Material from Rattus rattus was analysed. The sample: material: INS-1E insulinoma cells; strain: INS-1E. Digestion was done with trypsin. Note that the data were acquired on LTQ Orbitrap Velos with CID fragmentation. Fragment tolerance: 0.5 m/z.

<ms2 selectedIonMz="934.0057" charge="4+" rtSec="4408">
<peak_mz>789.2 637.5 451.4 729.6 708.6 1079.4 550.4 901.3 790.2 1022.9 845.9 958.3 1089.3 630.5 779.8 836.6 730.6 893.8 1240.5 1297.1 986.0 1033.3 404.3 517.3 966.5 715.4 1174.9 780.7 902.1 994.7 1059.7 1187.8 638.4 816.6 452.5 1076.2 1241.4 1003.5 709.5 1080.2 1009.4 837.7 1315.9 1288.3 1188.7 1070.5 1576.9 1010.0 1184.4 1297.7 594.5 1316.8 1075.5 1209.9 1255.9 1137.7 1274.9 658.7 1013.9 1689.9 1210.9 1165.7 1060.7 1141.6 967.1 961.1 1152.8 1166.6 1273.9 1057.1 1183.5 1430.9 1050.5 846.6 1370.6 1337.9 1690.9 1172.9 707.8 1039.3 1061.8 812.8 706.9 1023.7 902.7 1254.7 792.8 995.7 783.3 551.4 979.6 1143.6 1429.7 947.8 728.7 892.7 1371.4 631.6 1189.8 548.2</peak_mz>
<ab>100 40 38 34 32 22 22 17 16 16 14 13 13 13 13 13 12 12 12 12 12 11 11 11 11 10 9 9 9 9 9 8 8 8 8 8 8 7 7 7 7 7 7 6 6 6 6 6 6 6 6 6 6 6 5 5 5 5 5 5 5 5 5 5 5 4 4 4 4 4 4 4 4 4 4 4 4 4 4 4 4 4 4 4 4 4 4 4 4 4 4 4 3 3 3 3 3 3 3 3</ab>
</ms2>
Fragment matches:
  451.4 y1
  550.4 y2
  637.5 y3
  708.6 y4
  836.6 y6
  893.8 y7
  994.7 y8
  1141.6 y9
  1254.7 y10
  958.3 y15^2+
  1022.9 y16^2+
  1079.4 y17^2+
  1152.8 y18^2+
  1209.9 y19^2+
  1273.9 y20^2+
  1337.9 y21^2+
  404.3 b1
  517.3 b2
  630.5 b3
  729.6 b4
  816.6 b5
  1059.7 b7
  1187.8 b8
  1315.9 b9
  1576.9 b11
  789.2 b11^2+
  966.5 b14^2+
  1240.5 b18^2+
  1297.1 b19^2+
  1174.9 b17-18^2+
  452.5 y1 isotope
  551.4 y2 isotope
  631.6 b3 isotope
  638.4 y3 isotope
  709.5 y4 isotope
  730.6 b4 isotope
  837.7 y6 isotope
  995.7 y8 isotope
  1060.7 b7 isotope
  1188.7 b8 isotope
  1316.8 b9 isotope
Proposed peptides:
#1 [+304.2054]-VLLVSDQQQNFLELW[+31.9898]SEILM[+15.9949]TGGAASVK[+304.2054]	strong, 90%
Modified residues: an iTRAQ 8-plex tag on the N-terminus, dioxidation on W15, oxidation on M20 and an iTRAQ 8-plex tag on K28 | Molecular formula: C152[13C]14H270N40[15N]2O52S | Calculated monoisotopic mass: 3731.9905 Da | Precursor error: +0.8 ppm | Matched intensity: 61% | Bonds covered: 22 of 27 | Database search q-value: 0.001 | Order not fixed by the main ion series: D6-Q7, W15-I18, G23-A24